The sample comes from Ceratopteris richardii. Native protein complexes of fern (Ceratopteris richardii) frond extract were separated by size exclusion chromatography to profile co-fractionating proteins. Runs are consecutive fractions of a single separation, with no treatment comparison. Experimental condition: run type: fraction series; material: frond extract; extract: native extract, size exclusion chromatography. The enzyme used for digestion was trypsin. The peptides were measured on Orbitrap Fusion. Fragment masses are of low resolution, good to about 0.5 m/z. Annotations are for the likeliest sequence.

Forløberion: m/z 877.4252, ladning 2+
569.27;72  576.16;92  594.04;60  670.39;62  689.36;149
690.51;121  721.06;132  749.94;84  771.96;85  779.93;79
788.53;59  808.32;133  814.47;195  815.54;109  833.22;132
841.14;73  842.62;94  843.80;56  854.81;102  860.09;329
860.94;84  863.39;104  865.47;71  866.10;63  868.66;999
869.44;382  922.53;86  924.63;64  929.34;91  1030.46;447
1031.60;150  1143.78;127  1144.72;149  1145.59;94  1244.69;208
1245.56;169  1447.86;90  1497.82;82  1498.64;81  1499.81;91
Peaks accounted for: 569.27 -> y4; 670.39 -> y5; 814.47 -> y7; 929.34 -> y8; 1030.46 -> y9; 1143.78 -> y10; 1244.69 -> y11; 721.06 -> y13++; 1497.82 -> y14; 1447.86 -> b14; 922.53 -> b9-H2O; 868.66 -> precursor-H2O++; 815.54 -> y7 isotope; 1031.60 -> y9 isotope; 1245.56 -> y11 isotope; 1498.64 -> y14 isotope
Peptide candidates:
1. QQGPVTLTDGSTYVC(+57.02)K | very high, 99%
Calculated mass: 1752.8352 Da
Mass error: +0.3 ppm
Backbone bonds with an ion: 10 of 15
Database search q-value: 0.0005
Precursor neutral mass: 1752.836 Da